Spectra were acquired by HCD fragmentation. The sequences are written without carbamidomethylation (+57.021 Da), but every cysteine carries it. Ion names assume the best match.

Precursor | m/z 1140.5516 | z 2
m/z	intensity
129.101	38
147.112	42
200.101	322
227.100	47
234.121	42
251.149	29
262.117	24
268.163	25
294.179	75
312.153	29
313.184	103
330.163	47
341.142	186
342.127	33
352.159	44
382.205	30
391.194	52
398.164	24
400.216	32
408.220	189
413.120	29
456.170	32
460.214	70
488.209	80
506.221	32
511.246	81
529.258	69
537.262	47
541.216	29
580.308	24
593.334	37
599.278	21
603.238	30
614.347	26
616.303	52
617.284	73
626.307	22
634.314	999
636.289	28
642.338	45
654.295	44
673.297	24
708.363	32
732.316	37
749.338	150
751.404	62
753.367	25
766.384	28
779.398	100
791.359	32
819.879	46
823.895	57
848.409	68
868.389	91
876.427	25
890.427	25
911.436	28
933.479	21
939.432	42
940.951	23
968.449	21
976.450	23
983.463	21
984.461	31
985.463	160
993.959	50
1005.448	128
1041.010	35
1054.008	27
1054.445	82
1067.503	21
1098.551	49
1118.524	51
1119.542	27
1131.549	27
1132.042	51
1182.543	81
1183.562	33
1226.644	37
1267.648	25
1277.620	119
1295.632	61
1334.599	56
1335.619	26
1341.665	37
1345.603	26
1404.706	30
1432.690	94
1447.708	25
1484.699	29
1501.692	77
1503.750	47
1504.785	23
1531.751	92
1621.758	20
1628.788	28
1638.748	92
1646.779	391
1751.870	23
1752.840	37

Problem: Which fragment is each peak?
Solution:
y1 147.112
y2 294.179
y3 408.220
y4 537.262
y5 634.314
y6 749.338
y7 848.409
y8 985.463
y9 1098.551
y10 1226.644
y11 1341.665
y12 1501.692
y13 1638.748
y13^2+ 819.879
y14^2+ 876.427
y15^2+ 940.951
y16^2+ 984.461
y17^2+ 1041.010
b2 200.101
b3 313.184
b4 400.216
b5 529.258
b6 642.338
b7 779.398
b8 939.432
b9 1054.445
b10 1182.543
b11 1295.632
b12 1432.690
b13 1531.751
b13^2+ 766.384
b14 1646.779
b14^2+ 823.895
b17^2+ 993.959
b18^2+ 1067.503
y1-H2O 129.101
y3-NH3 391.194
y5-H2O 616.303
y5-NH3 617.284
y6-NH3 732.316
y8-NH3 968.449
b4-H2O 382.205
b5-H2O 511.246
b11-H2O 1277.620
b14-H2O 1628.788
a6 614.347
a7 751.404
a8 911.436
parent-H2O^2+ 1131.549
parent-NH3^2+ 1132.042
PE internal 227.100
NF-CO internal 234.121
LH internal 251.149
NF internal 262.117
VDP internal 312.153
LSE internal 330.163
PEN internal 341.142
DPE internal 342.127
HVD internal 352.159
HCD internal 413.120
DPEN internal 456.170
PENF internal 488.209
HCDK internal 541.216

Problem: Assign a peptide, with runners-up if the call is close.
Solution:
* AQLSELHCDKLHVDPENFK - 99%